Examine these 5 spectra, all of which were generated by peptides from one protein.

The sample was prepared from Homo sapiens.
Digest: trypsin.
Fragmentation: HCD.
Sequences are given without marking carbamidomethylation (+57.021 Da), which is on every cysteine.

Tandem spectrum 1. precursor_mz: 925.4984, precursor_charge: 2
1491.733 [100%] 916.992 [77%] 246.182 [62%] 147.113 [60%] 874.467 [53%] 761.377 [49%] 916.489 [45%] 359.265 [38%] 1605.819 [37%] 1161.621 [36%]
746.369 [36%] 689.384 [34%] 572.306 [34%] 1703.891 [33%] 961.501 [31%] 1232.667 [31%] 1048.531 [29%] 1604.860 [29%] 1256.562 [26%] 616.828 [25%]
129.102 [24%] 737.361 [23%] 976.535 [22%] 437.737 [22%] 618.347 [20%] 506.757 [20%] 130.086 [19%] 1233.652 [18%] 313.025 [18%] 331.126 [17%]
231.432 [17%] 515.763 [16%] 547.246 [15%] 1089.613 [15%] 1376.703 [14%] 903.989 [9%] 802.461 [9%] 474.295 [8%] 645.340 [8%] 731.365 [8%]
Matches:
* RSSSETILSSLAGSDIVK, almost certain
Peaks accounted for: 129.10 (y1-H2O) | 130.09 (y1-NH3) | 147.11 (y1) | 246.18 (y2) | 331.13 (internal AGSD) | 359.27 (y3) | 474.30 (y4) | 515.76 (b10-H2O++) | 547.25 (b5) | 572.31 (b11-H2O++) | 616.83 (b12++) | 618.35 (y6) | 645.34 (b13++) | 689.38 (y7) | 737.36 (b15-H2O++) | 746.37 (b15++) | 761.38 (b7) | 802.46 (y8) | 874.47 (b8) | 916.49 (prec-H2O++) | 916.99 (prec-NH3++) | 961.50 (b9) | 976.54 (y10) | 1048.53 (b10) | 1089.61 (y11) | 1161.62 (b11) | 1376.70 (b14) | 1491.73 (b15) | 1703.89 (b17)

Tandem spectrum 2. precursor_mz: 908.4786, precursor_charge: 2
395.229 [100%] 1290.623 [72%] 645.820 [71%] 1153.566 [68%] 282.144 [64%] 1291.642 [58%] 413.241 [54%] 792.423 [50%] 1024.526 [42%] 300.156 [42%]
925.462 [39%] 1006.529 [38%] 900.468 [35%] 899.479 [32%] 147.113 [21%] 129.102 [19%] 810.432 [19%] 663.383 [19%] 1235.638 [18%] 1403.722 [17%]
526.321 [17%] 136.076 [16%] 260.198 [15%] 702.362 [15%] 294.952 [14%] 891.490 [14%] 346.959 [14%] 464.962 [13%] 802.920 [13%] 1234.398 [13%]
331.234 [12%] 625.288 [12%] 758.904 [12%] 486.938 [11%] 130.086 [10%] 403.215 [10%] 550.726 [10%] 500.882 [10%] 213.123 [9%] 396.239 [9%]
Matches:
* [Acetyl]-GISLLHEVDTQYSALK, almost certain
Peaks accounted for: 129.10 (y1-H2O) | 130.09 (y1-NH3) | 136.08 (immonium Y) | 147.11 (y1) | 213.12 (b2) | 260.20 (y2) | 282.14 (b3-H2O) | 300.16 (b3) | 331.23 (y3) | 395.23 (b4-H2O) | 413.24 (b4) | 526.32 (b5) | 645.82 (y11++) | 663.38 (b6) | 702.36 (y12++) | 758.90 (y13++) | 792.42 (b7) | 810.43 (y7) | 891.49 (b8) | 899.48 (prec-H2O++) | 925.46 (y8) | 1006.53 (b9) | 1024.53 (y9) | 1153.57 (y10) | 1235.64 (b11) | 1290.62 (y11) | 1403.72 (y12)

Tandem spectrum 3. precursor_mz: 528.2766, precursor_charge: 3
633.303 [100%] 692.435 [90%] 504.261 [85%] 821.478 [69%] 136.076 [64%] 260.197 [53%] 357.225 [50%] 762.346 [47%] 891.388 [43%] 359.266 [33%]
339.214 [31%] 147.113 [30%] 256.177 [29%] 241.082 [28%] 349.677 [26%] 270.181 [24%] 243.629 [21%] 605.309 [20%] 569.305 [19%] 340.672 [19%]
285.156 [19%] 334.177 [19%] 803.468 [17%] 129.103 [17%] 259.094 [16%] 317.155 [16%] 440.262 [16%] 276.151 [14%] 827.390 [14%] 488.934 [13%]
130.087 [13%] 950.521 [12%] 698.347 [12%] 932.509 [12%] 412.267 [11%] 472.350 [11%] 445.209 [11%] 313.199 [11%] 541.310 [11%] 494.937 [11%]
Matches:
* RVTM[Oxidation]EEEYGLVLK, almost certain
Peaks accounted for: 129.10 (y1-H2O) | 130.09 (y1-NH3) | 136.08 (immonium Y) | 147.11 (y1) | 241.08 (internal EE-H2O) | 243.63 (b4-H2O++) | 256.18 (b2) | 259.09 (internal EE) | 260.20 (y2) | 270.18 (internal GLV) | 317.16 (b5++) | 334.18 (internal YGL) | 339.21 (b3-H2O) | 357.23 (b3) | 359.27 (y3) | 440.26 (b4-CH4SO) | 472.35 (y4) | 504.26 (b4) | 569.31 (b5-CH4SO) | 605.31 (a5) | 633.30 (b5) | 692.44 (y6) | 698.35 (b6-CH4SO) | 762.35 (b6) | 803.47 (y7-H2O) | 821.48 (y7) | 827.39 (b7-CH4SO) | 891.39 (b7) | 932.51 (y8-H2O) | 950.52 (y8)

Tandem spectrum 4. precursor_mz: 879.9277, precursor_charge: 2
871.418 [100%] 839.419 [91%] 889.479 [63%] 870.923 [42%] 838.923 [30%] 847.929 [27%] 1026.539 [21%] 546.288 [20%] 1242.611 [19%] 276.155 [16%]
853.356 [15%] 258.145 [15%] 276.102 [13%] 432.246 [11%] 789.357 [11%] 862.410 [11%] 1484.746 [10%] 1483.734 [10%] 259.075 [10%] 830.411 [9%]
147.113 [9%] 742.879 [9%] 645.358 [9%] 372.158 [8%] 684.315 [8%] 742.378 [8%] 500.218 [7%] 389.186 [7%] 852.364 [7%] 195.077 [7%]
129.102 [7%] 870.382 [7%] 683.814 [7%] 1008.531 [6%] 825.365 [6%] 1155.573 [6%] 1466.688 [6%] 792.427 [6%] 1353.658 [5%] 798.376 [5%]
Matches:
* QM[Oxidation]LQSEHPFVNGVEK, almost certain
Peaks accounted for: 129.10 (y1-H2O) | 147.11 (y1) | 258.15 (y2-H2O) | 259.08 (b2-NH3) | 276.10 (b2) | 276.16 (y2) | 372.16 (b3-NH3) | 389.19 (b3) | 432.25 (y4) | 500.22 (b4-NH3) | 546.29 (y5) | 645.36 (y6) | 683.81 (b12-H2O++) | 684.32 (b12-H2O++ 13C) | 742.38 (y13++) | 742.88 (y13++ 13C) | 792.43 (y7) | 847.93 (prec-CH4SO++) | 852.36 (b7-H2O) | 853.36 (b7-NH3) | 870.38 (b7) | 870.92 (prec-H2O++) | 871.42 (prec-NH3++) | 889.48 (y8) | 1008.53 (y9-H2O) | 1026.54 (y9) | 1155.57 (y10) | 1242.61 (y11) | 1466.69 (b13-NH3)

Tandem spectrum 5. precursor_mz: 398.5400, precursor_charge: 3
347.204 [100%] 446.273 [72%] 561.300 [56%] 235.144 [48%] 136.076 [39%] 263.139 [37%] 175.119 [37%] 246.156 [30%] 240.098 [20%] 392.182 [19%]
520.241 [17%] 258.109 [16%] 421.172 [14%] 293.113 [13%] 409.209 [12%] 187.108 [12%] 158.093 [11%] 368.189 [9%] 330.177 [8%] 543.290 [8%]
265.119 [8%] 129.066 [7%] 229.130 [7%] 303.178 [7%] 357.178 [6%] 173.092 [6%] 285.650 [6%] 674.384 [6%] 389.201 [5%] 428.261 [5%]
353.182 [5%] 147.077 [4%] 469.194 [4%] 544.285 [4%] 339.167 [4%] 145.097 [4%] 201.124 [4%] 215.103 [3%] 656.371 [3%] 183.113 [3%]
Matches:
* VYEQLDVTAR, highly likely
Peaks accounted for: 136.08 (immonium Y) | 145.10 (internal TA-CO) | 158.09 (y1-NH3) | 173.09 (internal TA) | 175.12 (y1) | 183.11 (internal VT-H2O) | 187.11 (internal DV-CO) | 201.12 (internal VT) | 215.10 (internal DV) | 229.13 (y2-NH3) | 235.14 (a2) | 240.10 (internal EQ-H2O) | 246.16 (y2) | 258.11 (internal EQ) | 263.14 (b2) | 265.12 (internal YE-CO) | 293.11 (internal YE) | 330.18 (y3-NH3) | 347.20 (y3) | 357.18 (internal QLD) | 392.18 (b3) | 421.17 (internal YEQ) | 428.26 (y4-H2O) | 446.27 (y4) | 520.24 (b4) | 543.29 (y5-H2O) | 561.30 (y5) | 656.37 (y6-H2O) | 674.38 (y6)

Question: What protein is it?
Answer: Cerebellar degeneration-related protein 2 (CDR2, Q01850).

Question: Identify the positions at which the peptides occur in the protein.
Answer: VYEQLDVTAR (83-92), RVTMEEEYGLVLK (216-228), QMLQSEHPFVNGVEK (259-273), RSSSETILSSLAGSDIVK (308-325), GISLLHEVDTQYSALK (342-357).

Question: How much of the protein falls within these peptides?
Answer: The protein has 454 residues and they cover 72 of them (16%).